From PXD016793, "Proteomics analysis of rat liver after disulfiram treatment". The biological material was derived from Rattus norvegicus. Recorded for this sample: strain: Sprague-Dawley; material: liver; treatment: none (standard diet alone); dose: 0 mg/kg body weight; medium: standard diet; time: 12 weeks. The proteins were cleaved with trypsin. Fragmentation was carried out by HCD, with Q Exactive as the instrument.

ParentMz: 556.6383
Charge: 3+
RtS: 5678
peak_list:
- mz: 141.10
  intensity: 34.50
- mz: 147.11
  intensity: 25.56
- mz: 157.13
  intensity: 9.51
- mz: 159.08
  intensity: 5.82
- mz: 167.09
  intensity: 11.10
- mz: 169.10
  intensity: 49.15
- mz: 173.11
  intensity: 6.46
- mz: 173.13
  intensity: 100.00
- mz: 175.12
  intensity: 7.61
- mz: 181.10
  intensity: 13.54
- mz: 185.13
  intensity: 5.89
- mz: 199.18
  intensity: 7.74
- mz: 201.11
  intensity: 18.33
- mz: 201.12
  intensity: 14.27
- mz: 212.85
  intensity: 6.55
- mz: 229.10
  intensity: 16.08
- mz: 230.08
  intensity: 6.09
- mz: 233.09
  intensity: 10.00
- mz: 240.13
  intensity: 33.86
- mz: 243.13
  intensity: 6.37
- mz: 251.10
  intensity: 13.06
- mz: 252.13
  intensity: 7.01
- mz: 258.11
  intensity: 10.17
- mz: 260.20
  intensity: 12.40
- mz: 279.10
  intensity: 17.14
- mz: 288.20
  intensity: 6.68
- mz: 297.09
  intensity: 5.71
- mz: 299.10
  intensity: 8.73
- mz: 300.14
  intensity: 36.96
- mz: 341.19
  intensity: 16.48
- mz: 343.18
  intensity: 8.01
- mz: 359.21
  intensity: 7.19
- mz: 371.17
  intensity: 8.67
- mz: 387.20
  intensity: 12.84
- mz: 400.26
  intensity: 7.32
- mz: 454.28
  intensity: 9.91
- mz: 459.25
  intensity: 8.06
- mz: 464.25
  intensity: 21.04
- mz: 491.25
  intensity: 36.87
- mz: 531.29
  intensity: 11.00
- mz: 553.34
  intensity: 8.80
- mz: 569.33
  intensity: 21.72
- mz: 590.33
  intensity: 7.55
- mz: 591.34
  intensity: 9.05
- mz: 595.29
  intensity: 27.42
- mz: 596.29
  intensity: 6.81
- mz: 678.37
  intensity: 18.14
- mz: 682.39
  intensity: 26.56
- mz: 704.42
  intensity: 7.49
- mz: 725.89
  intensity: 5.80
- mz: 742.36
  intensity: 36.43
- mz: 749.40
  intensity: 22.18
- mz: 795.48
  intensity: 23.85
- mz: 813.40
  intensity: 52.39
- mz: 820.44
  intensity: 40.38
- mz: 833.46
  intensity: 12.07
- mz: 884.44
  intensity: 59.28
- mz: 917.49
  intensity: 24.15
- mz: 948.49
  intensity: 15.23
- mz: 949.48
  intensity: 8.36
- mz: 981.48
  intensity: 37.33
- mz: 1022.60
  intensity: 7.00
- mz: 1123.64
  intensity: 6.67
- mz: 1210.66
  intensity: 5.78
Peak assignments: 147.11 = y1, 341.19 = y2, 454.28 = y3, 553.34 = y4, 682.39 = y5, 795.48 = y6, 1022.60 = y9, 1123.64 = y10, 1210.66 = y11, 201.12 = b2, 725.89 = y13-NH3^2, 173.13 = a2
Peptide: SIQESTGGIIEVLH[+57.0215]K
Certainty: 0.90
Alternative assignments: none in contention
PTMs: carbamidomethylation on H14 | Molecular formula: C72H122N20O25 | Mass error: +2.4 ppm | Share of listed intensity explained: 22% | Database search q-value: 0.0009 | Protein's organism: Rattus norvegicus